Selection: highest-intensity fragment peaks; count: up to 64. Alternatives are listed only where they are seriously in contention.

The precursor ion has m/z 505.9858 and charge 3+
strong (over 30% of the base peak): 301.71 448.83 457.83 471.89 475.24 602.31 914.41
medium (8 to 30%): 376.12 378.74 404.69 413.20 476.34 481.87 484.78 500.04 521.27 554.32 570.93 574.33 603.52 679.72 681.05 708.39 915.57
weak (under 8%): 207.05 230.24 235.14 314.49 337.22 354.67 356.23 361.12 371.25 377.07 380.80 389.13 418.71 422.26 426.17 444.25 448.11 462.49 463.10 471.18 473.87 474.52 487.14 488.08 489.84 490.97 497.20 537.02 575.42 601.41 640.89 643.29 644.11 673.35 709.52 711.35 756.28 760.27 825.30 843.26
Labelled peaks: 376.12 (y1 +K(tmt)), 475.24 (y2 +V), 574.33 (y3 +V), 711.35 (y4 +H), 404.69 (y5 2+ +P), 481.87 (y7 2+ +PG), 426.17 (b2 +(tmt)-PV), 554.32 (b3 +Q), 708.39 (b5 +PG), 471.89 (b7 2+ +PH), 521.27 (b8 2+ +V), 570.93 (b9 2+ +V), 500.04 (precursor-H2O 3+), 377.07 (y1 isotope), 476.34 (y2 isotope), 575.42 (y3 isotope), 709.52 (b5 isotope)
Peptide candidates:
  (tmt)-PVQPGPHVVK(tmt) (99%)
Modifications: a TMT 6/10/11-plex tag on the N-terminus and a TMT 6/10/11-plex tag on K10; Formula: C65[13C]8H120N16[15N]2O16; Explained intensity: 34%; Protein match: Filamin-B (Flnb, Q80X90); Protein positions: 420-429; Species: Mus musculus; Order taken from the database: P1-V2, P4-G5

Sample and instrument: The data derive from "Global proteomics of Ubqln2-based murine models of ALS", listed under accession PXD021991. The study's record names Homo sapiens and Mus musculus. The sample: material: hippocampus; tmt channels: Ubqln2 knockout and wild type littermates mixed; method: TMT10-plex SPS-MS3, Orbitrap Fusion; fraction: 10. The peptides come from proteins digested with trypsin. Fragmentation was done with CID. Fragment masses are of low resolution, good to about 0.5 m/z.